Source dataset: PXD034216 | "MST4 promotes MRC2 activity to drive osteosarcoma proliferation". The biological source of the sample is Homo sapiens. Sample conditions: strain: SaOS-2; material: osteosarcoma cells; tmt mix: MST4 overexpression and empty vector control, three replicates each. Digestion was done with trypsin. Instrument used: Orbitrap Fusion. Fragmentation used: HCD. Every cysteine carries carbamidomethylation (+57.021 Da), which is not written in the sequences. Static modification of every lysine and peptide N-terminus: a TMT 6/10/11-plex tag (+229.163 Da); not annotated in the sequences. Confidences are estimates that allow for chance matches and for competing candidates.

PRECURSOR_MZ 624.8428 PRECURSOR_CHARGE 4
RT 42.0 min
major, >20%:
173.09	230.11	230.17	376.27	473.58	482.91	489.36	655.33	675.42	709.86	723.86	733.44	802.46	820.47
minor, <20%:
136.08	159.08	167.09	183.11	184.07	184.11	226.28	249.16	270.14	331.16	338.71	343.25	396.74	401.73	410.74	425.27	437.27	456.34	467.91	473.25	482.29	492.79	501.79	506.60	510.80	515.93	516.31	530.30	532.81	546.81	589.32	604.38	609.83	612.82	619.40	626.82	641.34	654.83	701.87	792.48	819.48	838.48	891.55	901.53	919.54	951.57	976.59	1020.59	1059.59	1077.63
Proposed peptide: DKFNECGHVLYADIK
P(correct): 0.99
PTMs: only the fixed ones | Elemental formula: C104[13C]12H181N24[15N]3O31S | Monoisotopic mass: 2495.3451 Da | Explained intensity: 44% | Protein: Heterogeneous nuclear ribonucleoprotein M (HNRNPM, P52272) | Precursor neutral mass: 2495.342 Da | Order not shown by the fragments: D1-F3
Fragment ions: y1 = 376.27; y2 = 489.36; y3 = 604.38; y4 = 675.42; y5 = 838.48; y6 = 951.57; b3++ = 425.27; b4++ = 482.29; b5++ = 546.81; b6++ = 626.82; b7++ = 655.33; b8++ = 723.86; b8+++ = 482.91; b9+++ = 515.93; y5-H2O = 820.47; y5-H2O++ = 410.74; imm. Y = 136.08; tag ion = 230.17